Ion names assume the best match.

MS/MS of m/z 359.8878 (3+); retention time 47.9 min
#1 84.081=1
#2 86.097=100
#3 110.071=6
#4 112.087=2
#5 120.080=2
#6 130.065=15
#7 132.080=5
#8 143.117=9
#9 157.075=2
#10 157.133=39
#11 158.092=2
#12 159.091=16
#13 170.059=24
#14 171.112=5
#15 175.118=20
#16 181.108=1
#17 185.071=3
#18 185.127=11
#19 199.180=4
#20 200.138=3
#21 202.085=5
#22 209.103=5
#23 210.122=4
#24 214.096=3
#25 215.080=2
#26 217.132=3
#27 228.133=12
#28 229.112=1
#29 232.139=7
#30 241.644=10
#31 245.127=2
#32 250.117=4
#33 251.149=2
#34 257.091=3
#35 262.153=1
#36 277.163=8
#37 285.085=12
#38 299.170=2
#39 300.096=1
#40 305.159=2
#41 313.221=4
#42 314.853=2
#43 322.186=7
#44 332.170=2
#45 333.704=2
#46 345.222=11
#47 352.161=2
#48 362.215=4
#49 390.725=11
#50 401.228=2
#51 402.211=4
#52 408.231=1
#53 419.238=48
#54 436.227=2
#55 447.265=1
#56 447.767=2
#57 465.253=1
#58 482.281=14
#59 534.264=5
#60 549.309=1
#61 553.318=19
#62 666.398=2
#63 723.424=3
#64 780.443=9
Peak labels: 175.12 [y(1)], 232.14 [y(2)], 345.22 [y(3)], 482.28 [y(4)], 241.64 [y(4)^2], 553.32 [y(5)], 277.16 [y(5)^2], 666.40 [y(6)], 333.70 [y(6)^2], 723.42 [y(7)], 362.22 [y(7)^2], 780.44 [y(8)], 390.73 [y(8)^2], 447.27 [y(9)^2], 185.13 [b(2)], 158.09 [y(1)-17], 465.25 [y(4)-17], 157.13 [a(2)], 143.12 [int. LG-28], 171.11 [int. LG], 181.11 [int. AH-28], 209.10 [int. AH], 228.13 [int. LGG], 251.15 [int. HL], 299.17 [int. GGIA], 322.19 [int. IAH], 86.10 [imm L/I], 110.07 [imm H], 112.09 [imm R-17]
Rank 1: ALLGGIAHLGR
ID confidence: very strong, 99%
PTMs: none | Bond coverage: 9 of 10 | Organism: Nitrospira moscoviensis

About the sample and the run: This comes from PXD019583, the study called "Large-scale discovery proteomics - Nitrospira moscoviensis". The sample originates from Nitrospira moscoviensis. Sample details: run type: fraction series; strain: M-1; genome: NZ_CP011801.1; material: cells; medium: NOB mineral salts medium with nitrite; setting: membrane bioreactor, steady state; extract: soluble protein fraction, high pH reversed-phase fractionated; fraction: high pH fraction 6. Protease: trypsin. Spectra from Q Exactive.